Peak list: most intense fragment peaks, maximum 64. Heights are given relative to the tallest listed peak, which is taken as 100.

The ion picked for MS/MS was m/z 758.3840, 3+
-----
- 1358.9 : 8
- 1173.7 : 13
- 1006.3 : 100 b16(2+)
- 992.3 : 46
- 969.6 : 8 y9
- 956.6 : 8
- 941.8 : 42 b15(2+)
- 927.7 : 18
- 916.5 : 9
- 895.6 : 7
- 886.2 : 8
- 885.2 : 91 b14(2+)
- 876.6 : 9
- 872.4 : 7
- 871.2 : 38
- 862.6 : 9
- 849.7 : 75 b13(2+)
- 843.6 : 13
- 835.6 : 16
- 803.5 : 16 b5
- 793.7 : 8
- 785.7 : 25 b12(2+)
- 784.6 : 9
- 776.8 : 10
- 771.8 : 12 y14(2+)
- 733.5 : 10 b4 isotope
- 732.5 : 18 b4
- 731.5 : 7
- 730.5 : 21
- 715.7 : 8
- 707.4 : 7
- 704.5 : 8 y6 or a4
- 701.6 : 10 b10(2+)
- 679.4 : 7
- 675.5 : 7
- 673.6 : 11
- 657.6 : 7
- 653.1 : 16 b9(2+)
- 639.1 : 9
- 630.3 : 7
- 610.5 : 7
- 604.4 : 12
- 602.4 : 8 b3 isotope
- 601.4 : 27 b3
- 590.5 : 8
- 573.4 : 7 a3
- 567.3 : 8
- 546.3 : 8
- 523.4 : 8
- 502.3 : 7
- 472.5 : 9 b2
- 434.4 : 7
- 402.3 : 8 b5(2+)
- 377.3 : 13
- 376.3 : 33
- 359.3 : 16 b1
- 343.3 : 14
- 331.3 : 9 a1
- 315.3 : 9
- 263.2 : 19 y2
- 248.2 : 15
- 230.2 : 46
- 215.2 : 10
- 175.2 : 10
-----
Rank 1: (tmt)-EIEMASEERPPAQALEIM (firm)
Theoretical neutral mass: 2272.1282 Da; Error: +0.9 ppm; Matched intensity: 49%; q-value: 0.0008; Taxon: Homo sapiens

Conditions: Source organism: Homo sapiens. Proteolysis: trypsin. Instrument: Orbitrap Fusion, HCD. Low-resolution MS/MS; allow 0.5 m/z on fragment masses.